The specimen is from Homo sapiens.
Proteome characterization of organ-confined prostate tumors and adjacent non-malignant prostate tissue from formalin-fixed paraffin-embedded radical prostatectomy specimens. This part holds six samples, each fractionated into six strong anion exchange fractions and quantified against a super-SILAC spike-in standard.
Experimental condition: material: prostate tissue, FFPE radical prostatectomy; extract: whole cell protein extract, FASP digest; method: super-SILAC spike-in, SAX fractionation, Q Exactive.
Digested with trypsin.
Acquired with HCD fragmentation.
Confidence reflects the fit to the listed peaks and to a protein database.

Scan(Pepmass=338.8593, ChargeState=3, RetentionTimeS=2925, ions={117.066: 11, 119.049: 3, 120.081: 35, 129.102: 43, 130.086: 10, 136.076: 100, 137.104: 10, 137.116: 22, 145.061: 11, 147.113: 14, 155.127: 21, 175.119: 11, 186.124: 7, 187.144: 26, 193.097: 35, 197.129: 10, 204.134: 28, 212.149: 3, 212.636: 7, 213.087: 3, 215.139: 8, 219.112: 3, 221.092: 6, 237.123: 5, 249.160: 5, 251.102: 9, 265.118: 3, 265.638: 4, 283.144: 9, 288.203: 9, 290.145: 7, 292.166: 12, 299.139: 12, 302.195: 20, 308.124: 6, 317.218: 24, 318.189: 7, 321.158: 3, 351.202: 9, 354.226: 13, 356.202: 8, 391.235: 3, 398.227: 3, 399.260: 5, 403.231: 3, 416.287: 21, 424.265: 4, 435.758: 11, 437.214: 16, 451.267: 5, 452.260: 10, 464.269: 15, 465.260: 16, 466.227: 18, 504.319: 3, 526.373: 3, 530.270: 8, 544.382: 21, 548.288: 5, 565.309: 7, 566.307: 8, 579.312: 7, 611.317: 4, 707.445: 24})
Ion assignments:
* 136.076 = Y immonium
* 129.102 = y1-H2O
* 204.134 = y2
* 707.445 = y6
* 317.218 = y3
* 544.382 = y5
* 416.287 = y4
* 464.269 = y8(2+)
* 147.113 = y1
* 354.226 = y6(2+)
* 117.066 = a2
* 145.061 = b2
* 435.758 = y7(2+)
* 130.086 = y1-NH3
* 186.124 = y2-H2O
* 308.124 = b3
* 399.260 = y4-NH3
* 391.235 = internal YKV
* 504.319 = internal YKVL
Candidate: SGYYKVLGK 0.99
Modified residues: none
Formula: C48H75N11O13
Calculated mass: 1013.5546 Da
Bonds covered: 8 of 8
Observed mass: 1013.556 Da
Order not fixed by the main ion series: none